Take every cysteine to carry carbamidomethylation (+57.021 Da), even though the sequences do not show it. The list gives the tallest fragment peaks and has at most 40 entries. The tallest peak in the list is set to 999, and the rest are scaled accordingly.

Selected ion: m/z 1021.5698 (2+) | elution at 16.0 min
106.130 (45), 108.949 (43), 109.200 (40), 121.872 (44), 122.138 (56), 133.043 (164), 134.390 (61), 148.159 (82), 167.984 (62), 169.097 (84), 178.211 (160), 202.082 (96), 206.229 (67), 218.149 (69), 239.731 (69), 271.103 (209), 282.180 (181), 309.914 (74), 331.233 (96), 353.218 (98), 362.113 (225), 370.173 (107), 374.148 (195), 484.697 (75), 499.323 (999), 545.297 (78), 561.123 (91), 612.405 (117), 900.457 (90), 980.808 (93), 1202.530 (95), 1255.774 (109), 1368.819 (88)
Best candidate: SNCVNVLVTTTQLIPALAK
Conf.: good, 90%
Modifications: only the fixed ones
Elemental formula: C89H156N24O28S
Precursor mass error: +0.4 ppm
Share of listed intensity explained: 58%
Bond coverage: 7 of 18
Residues whose order the peaks leave open: S1-N2, V4-L7, V8-L13, P15-A16, A18-K19
Peak annotations: Imm-C(cam) = 133.043, int. PA = 169.097, b2 = 202.082, y2 = 218.149, int. IPA = 282.180, y3 = 331.233, int. PALA = 353.218, b3 = 362.113, int. NCV = 374.148, y5 = 499.323, y6 = 612.405, y12 = 1255.774

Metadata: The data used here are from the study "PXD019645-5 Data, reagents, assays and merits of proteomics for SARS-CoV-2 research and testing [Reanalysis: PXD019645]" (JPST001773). The digestion used trypsin. Mass spectrometer used: Orbitrap Fusion Lumos.